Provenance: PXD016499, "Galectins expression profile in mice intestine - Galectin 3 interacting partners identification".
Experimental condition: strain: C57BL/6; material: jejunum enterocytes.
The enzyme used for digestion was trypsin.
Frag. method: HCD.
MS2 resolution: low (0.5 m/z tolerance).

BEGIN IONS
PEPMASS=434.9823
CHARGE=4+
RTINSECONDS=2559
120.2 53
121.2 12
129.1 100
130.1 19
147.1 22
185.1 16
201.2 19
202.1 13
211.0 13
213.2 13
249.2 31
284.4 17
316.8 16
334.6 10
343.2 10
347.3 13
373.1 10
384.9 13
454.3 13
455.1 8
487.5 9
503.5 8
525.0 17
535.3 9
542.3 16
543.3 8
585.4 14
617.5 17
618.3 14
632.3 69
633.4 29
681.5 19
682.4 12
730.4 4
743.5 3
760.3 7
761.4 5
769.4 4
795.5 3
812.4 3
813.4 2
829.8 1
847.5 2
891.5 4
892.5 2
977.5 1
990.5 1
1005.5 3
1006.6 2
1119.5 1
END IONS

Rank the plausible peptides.
#1 FEVKDLNMKPGMSLK [0.99]

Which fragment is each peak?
[(129.1, "y1-H2O"), (632.3, "y6"), (120.2, "Imm-F"), (249.2, "a2"), (633.4, "y6 13C"), (147.1, "y1"), (681.5, "y12++"), (617.5, "y11++"), (316.8, "y6++"), (347.3, "y3"), (535.3, "y5"), (503.5, "y9++"), (760.3, "y7"), (730.4, "b13-H2O++"), (891.5, "y8"), (795.5, "y14++"), (1005.5, "y9"), (743.5, "y7-NH3"), (1006.6, "y9 13C"), (892.5, "y8 13C"), (977.5, "b8")]

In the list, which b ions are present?
b8.